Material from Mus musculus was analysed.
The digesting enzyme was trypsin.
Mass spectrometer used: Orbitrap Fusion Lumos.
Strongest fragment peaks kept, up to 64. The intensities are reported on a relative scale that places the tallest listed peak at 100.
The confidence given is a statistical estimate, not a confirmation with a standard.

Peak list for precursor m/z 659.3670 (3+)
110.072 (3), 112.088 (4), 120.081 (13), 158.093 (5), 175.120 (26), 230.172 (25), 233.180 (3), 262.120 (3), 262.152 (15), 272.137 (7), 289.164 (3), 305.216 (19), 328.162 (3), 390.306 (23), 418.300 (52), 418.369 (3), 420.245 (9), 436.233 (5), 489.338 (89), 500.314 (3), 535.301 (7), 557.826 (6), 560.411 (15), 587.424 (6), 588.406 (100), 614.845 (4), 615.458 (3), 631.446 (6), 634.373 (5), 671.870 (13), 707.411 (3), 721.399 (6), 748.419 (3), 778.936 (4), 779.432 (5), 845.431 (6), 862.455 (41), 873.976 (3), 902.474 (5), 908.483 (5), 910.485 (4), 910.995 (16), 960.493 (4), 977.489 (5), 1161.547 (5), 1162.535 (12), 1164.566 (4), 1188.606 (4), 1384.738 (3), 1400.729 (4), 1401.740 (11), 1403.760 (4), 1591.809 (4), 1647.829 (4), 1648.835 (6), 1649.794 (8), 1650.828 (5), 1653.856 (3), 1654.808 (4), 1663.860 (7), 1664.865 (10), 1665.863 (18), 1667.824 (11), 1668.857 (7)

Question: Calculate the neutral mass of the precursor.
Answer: It is 1975.079 Da, since (m/z − 1.00728) × 3 gives that value.

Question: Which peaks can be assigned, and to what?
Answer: 112.088 immonium R-NH3, 120.081 immonium F, 158.093 y1-NH3, 175.120 y1, 272.137 y2-NH3, 289.164 y2, 305.216 intact tag, 328.162 int NNV, 420.245 b1, 436.233 y3, 500.314 b3++, 535.301 y4, 557.826 b4++, 614.845 b5++, 634.373 y5, 671.870 b6++, 721.399 b7++, 748.419 y6, 778.936 y10++, 779.432 y10++ isotope, 845.431 y7-NH3, 862.455 y7, 977.489 y8

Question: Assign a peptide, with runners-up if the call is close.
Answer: (tmtpro)-DFK(tmtpro)DNNVVFNR
Confidence: 0.99

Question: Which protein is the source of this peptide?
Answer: Mitochondrial import inner membrane translocase subunit TIM44 (Timm44, O35857), residues 247 to 257.

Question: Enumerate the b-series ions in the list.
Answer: b1, b3, b4, b5, b6 and b7.